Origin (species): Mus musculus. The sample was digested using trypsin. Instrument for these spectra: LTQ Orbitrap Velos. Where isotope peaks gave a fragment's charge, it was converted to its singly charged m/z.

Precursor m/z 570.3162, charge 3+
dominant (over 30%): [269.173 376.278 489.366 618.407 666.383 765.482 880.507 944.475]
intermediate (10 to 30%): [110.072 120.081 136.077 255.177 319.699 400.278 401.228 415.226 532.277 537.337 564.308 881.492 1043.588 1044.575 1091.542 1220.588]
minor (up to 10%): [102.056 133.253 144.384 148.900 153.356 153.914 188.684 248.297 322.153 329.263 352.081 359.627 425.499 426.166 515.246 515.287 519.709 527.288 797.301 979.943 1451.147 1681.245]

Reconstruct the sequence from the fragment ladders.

A neutral mass of 1707.927 Da follows from the precursor at m/z 570.3162 with charge 3+.

Reading the y ions from the C-terminus, with water plus a proton (19.018) as the start:
y1 376.278: +357.260 = K(+229.16)
y2 489.366: +113.088 = L/I
y3 618.407: +129.041 = E
y4 765.482: +147.075 = F
y5 880.507: +115.025 = D
The last y ion falls 828.43 short of MH+, which corresponds to an unread stretch

The b ladder begins at 1.007 (a proton) and is read from the N-terminus:
b2 400.278: +399.271 = a gap that could be A + V, or G + L/I, after taking off the terminal +229.16
b3 537.337: +137.059 = H
b4 666.383: +129.046 = E
b6 944.475: +278.092 = a gap that could be D + Y, or F + M, or M + M(+15.99)
b7 1091.542: +147.067 = F
b8 1220.588: +129.046 = E
Last b ion to whole peptide (MH+, less water): 470.34 = a gap that could be K(+229.16) + L/I

Given the precursor mass, the b ion at 666.383 and the y ion at 880.507 break bonds that are 163.05 apart: Y

Sequence with mass gaps: <gap 399.271>HEYDFELK[TMT6plex]. Any L could be I.

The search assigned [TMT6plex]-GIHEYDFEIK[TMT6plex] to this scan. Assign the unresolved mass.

[TMT6plex]-GI weighs 399.268, for the gap of 399.271.
Its calculated mass is 1707.924 Da, and the precursor gives 1707.927.

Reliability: confident
Labelled peaks: Imm-E 102.056, Imm-H 110.072, Imm-F 120.081, Imm-Y 136.077, b3++ 269.173, y1 376.278, b2 400.278, b5++ 415.226, internal-YDF 426.166, y2 489.366, b3 537.337, precursor-H2O+++ 564.308, y3 618.407, b4 666.383, y4 765.482, y5 880.507, b6 944.475, b7 1091.542, b8 1220.588